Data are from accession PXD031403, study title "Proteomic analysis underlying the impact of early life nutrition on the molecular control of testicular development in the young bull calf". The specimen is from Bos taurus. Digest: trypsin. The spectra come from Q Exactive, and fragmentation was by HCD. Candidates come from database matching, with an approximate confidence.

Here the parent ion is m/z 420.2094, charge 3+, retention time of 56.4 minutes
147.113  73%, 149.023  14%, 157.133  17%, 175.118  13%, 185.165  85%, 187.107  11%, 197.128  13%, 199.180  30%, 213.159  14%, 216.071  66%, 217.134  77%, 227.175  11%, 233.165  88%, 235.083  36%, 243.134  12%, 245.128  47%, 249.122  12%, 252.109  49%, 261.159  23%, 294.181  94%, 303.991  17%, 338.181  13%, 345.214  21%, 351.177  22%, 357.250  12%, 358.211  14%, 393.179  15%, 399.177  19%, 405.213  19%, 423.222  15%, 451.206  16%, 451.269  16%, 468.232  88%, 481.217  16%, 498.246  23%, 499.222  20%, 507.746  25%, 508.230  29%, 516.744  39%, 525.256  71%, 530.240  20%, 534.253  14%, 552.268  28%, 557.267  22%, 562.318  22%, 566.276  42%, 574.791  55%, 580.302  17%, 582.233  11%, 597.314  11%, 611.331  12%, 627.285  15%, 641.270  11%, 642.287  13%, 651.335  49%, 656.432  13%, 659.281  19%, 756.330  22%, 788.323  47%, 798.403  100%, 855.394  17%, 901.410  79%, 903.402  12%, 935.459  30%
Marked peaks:
147.113  y1+
393.179  y3+
530.240  y4+
659.281  y5+
788.323  y6+
901.410  y7+
451.206  y7++
507.746  y8++
245.128  b2+
358.211  b3+
641.270  y5-H2O+
217.134  a2+
ID: PFILEEHMDK, probability 99%
Monoisotopic mass: 1257.6064 Da | Intensity explained: 22% | Bond coverage: 7 of 9 | Precursor neutral mass: 1257.606 Da | Order not shown by the fragments: P1-F2, M8-D9